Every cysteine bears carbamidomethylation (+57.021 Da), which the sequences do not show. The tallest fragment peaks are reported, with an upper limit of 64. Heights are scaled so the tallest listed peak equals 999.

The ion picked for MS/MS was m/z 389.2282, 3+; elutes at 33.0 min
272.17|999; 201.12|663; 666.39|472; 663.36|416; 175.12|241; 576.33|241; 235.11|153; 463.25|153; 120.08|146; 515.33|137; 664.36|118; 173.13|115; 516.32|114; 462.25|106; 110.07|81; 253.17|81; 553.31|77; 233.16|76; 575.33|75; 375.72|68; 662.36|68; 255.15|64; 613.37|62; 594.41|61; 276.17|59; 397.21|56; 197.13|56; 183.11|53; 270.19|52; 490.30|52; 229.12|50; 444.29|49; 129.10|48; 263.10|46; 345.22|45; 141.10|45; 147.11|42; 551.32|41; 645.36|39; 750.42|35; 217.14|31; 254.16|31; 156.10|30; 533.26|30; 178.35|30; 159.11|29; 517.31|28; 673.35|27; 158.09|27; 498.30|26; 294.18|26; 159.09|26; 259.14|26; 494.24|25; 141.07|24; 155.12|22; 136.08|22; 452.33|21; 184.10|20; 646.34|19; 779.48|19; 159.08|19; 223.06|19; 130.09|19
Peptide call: DLLRPLADPR
ID confidence: near certain
Mods: none
Molecular formula: C51H88N16O15
Calculated mass: 1164.6615 Da
Intensity explained: 37%
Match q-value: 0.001
Precursor neutral mass: 1164.663 Da
Residues the ladder does not order: D1-L2, L3-R4, P5-A7
Fragment assignments: 175.12 [y1], 272.17 [y2], 229.12 [b2], 498.30 [b4], 779.48 [b7], 158.09 [y1-NH3], 254.16 [y2-H2O], 255.15 [y2-NH3], 553.31 [y5-H2O], 517.31 [y9-NH3 2+], 201.12 [a2], 397.21 [int PLAD]

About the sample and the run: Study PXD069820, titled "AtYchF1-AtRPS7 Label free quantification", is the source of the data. Species sampled: Arabidopsis thaliana. The sample: material: whole seedlings; time: 11 days old. Digestion was done with trypsin. Acquisition details: instrument Orbitrap Fusion Lumos, fragmentation HCD.